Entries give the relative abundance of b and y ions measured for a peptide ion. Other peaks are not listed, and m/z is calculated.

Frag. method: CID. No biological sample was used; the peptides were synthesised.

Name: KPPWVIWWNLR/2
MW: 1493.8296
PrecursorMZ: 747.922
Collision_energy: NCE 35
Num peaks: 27
226.15 2 b2+
288.20 2 y2+
323.21 1 b3+
361.22 1 b6++
402.25 2 y3+
444.25 1 y6++
454.26 1 b7++
509.29 1 b4+
547.30 1 b8++
586.82 2 y8++
588.33 7 y4+
604.32 10 b9++
608.36 5 b5+
635.35 11 y9++
660.87 3 b10++
683.87 100 y10++
721.44 6 b6+
774.40 13 y5+
887.49 15 y6+
907.52 2 b7+
986.56 8 y7+
1093.60 1 b8+
1172.64 8 y8+
1207.64 1 b9+
1269.69 25 y9+
1320.73 2 b10+
1366.74 3 y10+

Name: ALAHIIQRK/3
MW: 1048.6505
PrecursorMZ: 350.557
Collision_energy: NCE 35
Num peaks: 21
147.11 1 y1+
185.13 7 b2+
197.12 1 b4++
216.14 1 y3++
253.66 1 b5++
256.17 1 b3+
272.68 1 y4++
303.21 1 y2+
310.20 1 b6++
329.22 1 y5++
374.23 1 b7++
393.22 1 b4+
397.75 4 y6++
431.27 1 y3+
433.27 100 y7++
452.28 1 b8++
489.81 12 y8++
506.31 1 b5+
544.36 1 y4+
619.39 1 b6+
657.44 1 y5+

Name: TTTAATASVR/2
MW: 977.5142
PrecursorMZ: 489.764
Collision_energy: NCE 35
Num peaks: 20
175.12 27 y1+
203.10 31 b2+
267.16 1 y5++
274.19 11 y2+
304.15 6 b3+
338.19 2 y7++
361.22 40 y3+
375.19 21 b4+
388.72 43 y8++
432.26 80 y4+
446.22 35 b5+
533.30 80 y5+
547.27 14 b6+
604.34 67 y6+
618.31 13 b7+
675.38 39 y7+
705.34 5 b8+
776.43 100 y8+
804.41 6 b9+
877.47 1 y9+

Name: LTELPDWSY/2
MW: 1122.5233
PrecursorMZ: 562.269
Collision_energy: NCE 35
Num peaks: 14
182.08 18 y1+
215.14 3 b2+
269.11 14 y2+
344.18 15 b3+
455.19 6 y3+
457.27 74 b4+
570.22 2 y4+
667.27 100 y5+
669.35 7 b6+
780.36 4 y6+
855.42 18 b7+
909.40 1 y7+
942.46 38 b8+
1010.45 1 y8+

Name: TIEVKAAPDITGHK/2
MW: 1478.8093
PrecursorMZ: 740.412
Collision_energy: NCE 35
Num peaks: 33
215.14 3 b2+
284.17 1 y2+
341.19 5 y3+
344.18 20 b3+
357.21 3 b7++
384.21 1 y7++
442.24 6 y4+
443.25 21 b4+
455.24 2 y9++
463.25 2 b9++
519.29 11 y10++
555.32 21 y5+
568.82 37 y11++
570.32 4 b11++
571.34 9 b5+
633.35 29 y12++
642.38 28 b6+
667.36 23 b13++
670.35 4 y6+
689.89 7 y13++
713.42 44 b7+
767.40 69 y7+
810.47 1 b8+
838.44 60 y8+
909.48 100 y9+
925.50 15 b9+
1037.57 50 y10+
1038.58 25 b10+
1136.64 10 y11+
1139.63 3 b11+
1196.65 5 b12+
1265.68 5 y12+
1333.71 6 b13+